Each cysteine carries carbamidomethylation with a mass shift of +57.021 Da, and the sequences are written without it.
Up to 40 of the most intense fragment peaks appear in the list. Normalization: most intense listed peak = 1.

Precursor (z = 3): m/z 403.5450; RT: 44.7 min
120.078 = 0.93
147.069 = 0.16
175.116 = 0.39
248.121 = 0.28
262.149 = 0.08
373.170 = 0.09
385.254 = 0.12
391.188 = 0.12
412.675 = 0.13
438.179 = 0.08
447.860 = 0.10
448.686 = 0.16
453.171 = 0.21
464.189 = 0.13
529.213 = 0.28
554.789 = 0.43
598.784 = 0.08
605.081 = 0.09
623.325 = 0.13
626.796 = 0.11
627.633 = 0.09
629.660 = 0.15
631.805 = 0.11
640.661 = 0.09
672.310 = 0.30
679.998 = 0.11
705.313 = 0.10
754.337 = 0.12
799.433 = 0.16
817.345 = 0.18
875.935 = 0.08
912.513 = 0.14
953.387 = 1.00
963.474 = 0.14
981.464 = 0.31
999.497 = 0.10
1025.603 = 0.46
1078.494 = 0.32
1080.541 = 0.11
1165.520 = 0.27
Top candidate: KVNLDTFESR [0.99]
Modifications: none; Molecular formula: C52H85N15O18; Calculated mass: 1207.6197 Da; Error: -5.4 ppm; Explained intensity: 25%; Backbone bonds with an ion: 6 of 9; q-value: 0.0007
Annotated peaks: imm F (120.08); y1 (175.12); y2 (262.15); y3 (391.19); y6 (754.34); y8 (981.46); y9 (1080.54)

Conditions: This sample is of Cuniculiplasma divulgatum origin. Recorded for this sample: strain: S5 (JCM 30642T); material: cells; medium: modified DSMZ medium 88. Digestion of the proteins employed trypsin.